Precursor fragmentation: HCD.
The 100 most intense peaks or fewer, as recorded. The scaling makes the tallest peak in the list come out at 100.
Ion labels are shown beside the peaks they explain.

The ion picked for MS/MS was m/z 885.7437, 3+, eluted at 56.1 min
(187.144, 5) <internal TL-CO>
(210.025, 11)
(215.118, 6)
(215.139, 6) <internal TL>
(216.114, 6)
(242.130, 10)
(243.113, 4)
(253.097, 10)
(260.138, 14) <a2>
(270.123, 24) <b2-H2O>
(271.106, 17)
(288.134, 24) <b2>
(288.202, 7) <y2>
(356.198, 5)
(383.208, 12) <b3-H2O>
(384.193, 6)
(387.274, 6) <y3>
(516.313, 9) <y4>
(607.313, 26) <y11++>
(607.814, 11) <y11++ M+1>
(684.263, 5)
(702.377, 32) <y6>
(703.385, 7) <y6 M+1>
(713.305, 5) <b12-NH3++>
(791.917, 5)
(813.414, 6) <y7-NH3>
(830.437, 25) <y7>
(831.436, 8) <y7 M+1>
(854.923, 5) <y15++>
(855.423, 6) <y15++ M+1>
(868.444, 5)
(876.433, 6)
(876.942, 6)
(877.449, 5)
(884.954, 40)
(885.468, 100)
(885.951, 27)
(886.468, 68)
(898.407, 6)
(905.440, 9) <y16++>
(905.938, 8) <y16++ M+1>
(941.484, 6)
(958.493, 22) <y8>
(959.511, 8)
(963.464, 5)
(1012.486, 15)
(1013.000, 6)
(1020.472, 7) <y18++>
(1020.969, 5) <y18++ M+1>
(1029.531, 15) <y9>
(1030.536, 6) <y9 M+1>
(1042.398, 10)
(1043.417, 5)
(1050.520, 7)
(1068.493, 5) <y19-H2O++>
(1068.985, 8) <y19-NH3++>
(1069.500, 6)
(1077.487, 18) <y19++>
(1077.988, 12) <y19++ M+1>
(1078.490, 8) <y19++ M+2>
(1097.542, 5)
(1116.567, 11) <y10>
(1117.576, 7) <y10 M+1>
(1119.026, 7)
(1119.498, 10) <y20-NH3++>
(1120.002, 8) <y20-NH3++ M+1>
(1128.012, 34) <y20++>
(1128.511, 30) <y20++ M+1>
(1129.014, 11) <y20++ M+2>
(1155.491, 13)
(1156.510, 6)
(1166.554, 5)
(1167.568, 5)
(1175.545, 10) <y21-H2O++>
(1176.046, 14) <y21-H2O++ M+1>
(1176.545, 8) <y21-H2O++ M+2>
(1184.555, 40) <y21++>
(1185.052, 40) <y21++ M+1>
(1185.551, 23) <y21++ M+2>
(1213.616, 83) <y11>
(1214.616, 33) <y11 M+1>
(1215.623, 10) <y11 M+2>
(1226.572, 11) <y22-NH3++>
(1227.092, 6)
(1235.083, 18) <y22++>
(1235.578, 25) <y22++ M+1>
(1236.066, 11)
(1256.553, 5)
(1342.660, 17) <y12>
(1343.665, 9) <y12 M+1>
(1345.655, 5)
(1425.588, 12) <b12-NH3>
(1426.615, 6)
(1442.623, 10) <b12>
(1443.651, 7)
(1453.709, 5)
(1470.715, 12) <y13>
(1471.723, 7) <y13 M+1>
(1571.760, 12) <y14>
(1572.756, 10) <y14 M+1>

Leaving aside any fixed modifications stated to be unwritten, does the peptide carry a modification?
Yes, it carries deamidation on N6.

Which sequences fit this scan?
WTLTNN[Deamidated]DTHTQEPSAQQGEEVLR
Reliability: 0.90
Not ruled out: WTLTN[Deamidated]NDTHTQEPSAQQGEEVLR - 0.10
Localization is not certain.

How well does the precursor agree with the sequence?
The m/z calculates to 885.7476, so the error is -4.4 ppm.

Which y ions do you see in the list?
y2, y3, y4, y6, y7, y8, y9, y10, y11, y12, y13, y14, y15, y16, y18, y19, y20, y21 and y22.

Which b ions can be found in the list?
b2 and b12.